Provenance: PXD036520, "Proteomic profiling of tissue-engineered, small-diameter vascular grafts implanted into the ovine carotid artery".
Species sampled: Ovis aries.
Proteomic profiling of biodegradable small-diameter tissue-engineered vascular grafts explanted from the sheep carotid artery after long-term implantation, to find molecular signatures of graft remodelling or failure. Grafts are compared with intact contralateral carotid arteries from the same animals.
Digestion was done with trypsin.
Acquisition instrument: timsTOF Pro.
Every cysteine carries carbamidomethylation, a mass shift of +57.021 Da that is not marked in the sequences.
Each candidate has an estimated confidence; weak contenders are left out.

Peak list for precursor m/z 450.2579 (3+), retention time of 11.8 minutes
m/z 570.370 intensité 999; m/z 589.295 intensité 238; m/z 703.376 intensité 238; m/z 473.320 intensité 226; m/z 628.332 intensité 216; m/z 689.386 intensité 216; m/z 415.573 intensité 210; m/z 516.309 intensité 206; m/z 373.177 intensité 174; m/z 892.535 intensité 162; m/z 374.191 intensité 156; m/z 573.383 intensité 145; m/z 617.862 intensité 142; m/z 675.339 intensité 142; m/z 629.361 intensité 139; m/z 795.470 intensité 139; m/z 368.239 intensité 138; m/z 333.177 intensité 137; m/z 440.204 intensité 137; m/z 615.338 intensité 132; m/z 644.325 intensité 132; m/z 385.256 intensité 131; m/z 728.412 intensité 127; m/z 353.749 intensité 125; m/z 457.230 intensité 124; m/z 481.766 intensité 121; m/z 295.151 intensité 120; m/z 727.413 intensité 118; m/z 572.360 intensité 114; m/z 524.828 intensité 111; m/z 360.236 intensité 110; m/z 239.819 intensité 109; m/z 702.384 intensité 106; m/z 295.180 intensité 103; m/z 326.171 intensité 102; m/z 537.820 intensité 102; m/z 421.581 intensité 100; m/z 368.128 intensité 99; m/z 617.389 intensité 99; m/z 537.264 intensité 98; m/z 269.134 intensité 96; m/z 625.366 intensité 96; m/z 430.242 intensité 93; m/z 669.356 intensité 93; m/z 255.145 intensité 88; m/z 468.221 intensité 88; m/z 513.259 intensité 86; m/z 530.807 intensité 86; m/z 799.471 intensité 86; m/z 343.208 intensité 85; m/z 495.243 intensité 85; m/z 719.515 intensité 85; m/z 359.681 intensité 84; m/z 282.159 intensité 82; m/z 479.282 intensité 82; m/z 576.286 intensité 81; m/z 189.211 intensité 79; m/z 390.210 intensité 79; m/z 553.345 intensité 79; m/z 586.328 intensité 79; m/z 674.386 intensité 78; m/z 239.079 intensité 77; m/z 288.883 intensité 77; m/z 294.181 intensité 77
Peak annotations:
360.236	y3 +KGR
473.320	y4 +I
570.370	y5 +P
892.535	y8 +PPQ
524.828	y9^2 +R
617.862	y10^2 +W
457.230	b3 +NWR
326.171	b5^2 +PP
343.208	y3-NH3
553.345	y5-NH3
516.309	y9-NH3^2
440.204	b3-NH3
537.264	b4-NH3
269.134	b4-NH3^2
Best match: NWRPPQPIKGR, probability 99%
PTMs: none; Formula: C61H97N21O14; Intensity explained: 31%; Bonds covered: 7 of 10; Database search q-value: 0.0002; Measured neutral mass: 1347.752 Da; Order taken from the database: K9-R11